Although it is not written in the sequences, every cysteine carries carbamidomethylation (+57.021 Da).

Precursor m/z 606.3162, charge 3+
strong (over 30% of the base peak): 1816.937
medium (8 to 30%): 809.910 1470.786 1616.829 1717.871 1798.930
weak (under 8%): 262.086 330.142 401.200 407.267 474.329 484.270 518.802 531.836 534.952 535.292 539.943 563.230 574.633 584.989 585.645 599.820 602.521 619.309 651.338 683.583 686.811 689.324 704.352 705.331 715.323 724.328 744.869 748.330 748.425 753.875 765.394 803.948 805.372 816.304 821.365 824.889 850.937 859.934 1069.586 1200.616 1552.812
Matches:
#1 VTM[+15.9949]GK[+86.0368]EPPHLMSIFK (low)
Observed mass: 1815.927 Da
Peak assignments:
mz,ion
1816.937,p
1717.871,y14
1616.829,y13
535.292,y9++
584.989,p-CH4SO+++
1069.586,y9
619.309,b5
599.820,y10++
407.267,y3
850.937,y14-NH3++
753.875,b13-NH3++
330.142,b3-H2O

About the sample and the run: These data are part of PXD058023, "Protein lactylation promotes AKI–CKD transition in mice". The specimen is from Mus musculus. Conditions of this sample: material: kidney. Proteins were cut into peptides with trypsin. Instrument | timsTOF Pro. The peak lists were processed by MaxQuant, which moves fragments of known charge to their 1+ m/z.